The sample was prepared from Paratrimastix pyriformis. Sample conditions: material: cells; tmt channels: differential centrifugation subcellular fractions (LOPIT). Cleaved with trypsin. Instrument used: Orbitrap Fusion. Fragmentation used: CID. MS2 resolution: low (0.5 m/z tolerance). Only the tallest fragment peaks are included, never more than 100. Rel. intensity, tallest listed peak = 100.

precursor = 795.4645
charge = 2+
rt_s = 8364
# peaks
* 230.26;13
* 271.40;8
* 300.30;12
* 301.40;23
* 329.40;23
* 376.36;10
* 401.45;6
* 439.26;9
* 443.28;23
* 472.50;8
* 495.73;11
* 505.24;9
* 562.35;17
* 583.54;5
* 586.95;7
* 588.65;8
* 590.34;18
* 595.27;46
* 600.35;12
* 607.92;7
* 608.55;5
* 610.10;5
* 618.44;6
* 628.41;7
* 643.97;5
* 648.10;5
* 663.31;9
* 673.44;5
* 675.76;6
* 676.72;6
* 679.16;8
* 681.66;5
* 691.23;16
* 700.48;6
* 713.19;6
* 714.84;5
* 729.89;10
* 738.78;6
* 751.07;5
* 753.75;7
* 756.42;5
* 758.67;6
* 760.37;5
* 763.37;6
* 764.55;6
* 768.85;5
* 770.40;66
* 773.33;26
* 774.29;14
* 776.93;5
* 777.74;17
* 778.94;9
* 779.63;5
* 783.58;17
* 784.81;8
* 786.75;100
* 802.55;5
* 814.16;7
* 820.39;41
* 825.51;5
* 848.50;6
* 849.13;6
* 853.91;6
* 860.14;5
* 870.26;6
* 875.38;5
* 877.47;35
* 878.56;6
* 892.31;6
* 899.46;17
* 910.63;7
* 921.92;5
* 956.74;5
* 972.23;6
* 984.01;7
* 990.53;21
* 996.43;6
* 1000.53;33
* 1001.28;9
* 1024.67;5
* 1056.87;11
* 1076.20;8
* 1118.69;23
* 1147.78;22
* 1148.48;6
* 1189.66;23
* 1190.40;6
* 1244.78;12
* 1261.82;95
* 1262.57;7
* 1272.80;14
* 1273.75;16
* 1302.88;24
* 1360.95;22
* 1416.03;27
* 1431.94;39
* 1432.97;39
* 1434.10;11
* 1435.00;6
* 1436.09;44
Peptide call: [TMT6plex]-VNFTEGLQAILR (99%)
PTMs: a TMT 6/10/11-plex tag on the N-terminus
Chemical formula: C69[13C]4H121N18[15N]O20
Error: +0.3 ppm
Intensity explained: 49%
Cleavages seen: 11 of 11
Species: Paratrimastix pyriformis
Precursor neutral mass: 1588.914 Da
Assignments: a1 at 301.40, b1 at 329.40, y3 at 401.45, b2 at 443.28, y4 at 472.50, a3 at 562.35, b3 at 590.34, y5 at 600.35, a4 at 663.31, b4-H2O at 673.44, b4 at 691.23, y7 at 770.40, p-H2O(2+) at 786.75, b5-H2O at 802.55, b5 at 820.39, b6 at 877.47, b6 M+1 at 878.56, y8 at 899.46, b7 at 990.53, y9 at 1000.53, b8 at 1118.69, y10 at 1147.78, b9 at 1189.66, y11 at 1261.82, b10 at 1302.88, b11 at 1416.03